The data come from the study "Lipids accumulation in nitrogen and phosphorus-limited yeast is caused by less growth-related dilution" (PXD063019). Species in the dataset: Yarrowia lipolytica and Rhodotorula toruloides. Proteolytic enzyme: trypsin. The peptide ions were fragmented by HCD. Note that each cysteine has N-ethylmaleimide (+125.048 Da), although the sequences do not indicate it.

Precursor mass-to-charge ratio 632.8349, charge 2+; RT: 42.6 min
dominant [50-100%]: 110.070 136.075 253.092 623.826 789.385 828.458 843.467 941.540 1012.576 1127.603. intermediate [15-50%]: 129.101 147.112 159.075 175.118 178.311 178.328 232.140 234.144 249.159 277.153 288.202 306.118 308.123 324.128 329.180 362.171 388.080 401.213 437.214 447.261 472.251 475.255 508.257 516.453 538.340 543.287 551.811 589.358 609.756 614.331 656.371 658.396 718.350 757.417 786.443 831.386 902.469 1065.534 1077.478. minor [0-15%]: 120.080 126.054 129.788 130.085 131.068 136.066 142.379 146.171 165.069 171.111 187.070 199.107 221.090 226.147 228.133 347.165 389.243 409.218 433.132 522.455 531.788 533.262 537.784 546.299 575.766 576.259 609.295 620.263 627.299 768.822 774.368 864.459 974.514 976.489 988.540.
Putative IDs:
1) HDALATLAAPER [0.99]
Modified residues: none; Calculated mass: 1263.6571 Da; Share of listed intensity explained: 43%; Bonds covered: 10 of 11; Precursor neutral mass: 1263.655 Da
Fragment ions: 110.07: H immonium; 159.08: internal-DA-CO; 175.12: y1; 187.07: internal-DA; 253.09: b2; 306.12: b3-H2O; 324.13: b3; 401.21: y3; 409.22: a4; 437.21: b4; 472.25: y4; 508.26: b5; 543.29: y5; 609.30: b6; 623.83: prec-H2O++; 656.37: y6; 757.42: y7; 828.46: y8; 864.46: b9; 941.54: y9; 1012.58: y10; 1127.60: y11